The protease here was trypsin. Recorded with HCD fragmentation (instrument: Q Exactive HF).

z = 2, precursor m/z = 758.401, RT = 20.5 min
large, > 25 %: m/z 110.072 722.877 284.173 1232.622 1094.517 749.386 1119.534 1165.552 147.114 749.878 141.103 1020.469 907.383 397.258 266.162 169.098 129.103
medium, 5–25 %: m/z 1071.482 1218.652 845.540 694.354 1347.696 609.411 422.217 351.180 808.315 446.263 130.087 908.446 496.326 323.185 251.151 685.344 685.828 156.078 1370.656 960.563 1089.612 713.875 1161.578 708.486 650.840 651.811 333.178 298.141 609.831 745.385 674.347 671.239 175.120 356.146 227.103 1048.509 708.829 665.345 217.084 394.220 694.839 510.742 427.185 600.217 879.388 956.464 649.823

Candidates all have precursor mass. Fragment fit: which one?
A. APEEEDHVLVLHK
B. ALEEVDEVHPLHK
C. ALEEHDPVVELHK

It's A: APEEEDHVLVLHK. Matched b and y ions by option: 24 for A, 7 for B and 7 for C.

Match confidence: 99%
Peak assignments: y1 (147.114) | y2 (284.173) | y3 (397.258) | y4 (496.326) | y5 (609.411) | y6 (708.486) | y7 (845.540) | y8 (960.563) | y9 (1089.612) | y10 (1218.652) | y10(2+) (609.831) | y11 (1347.696) | y11(2+) (674.347) | y12(2+) (722.877) | b2 (169.098) | b3 (298.141) | b4 (427.185) | b7 (808.315) | b8 (907.383) | b9 (1020.469) | b9(2+) (510.742) | b10 (1119.534) | b11 (1232.622) | b12(2+) (685.344) | y1-18 (129.103) | y1-17 (130.087) | y2-18 (266.162) | y11-18(2+) (665.345) | y12-18(2+) (713.875) | a2 (141.103) | a8 (879.388) | prec-18(2+) (749.386) | prec-17(2+) (749.878) | internal PE (227.103) | internal LH (251.151) | internal PEE (356.146) | internal PEEED (600.217) | H immonium (110.072)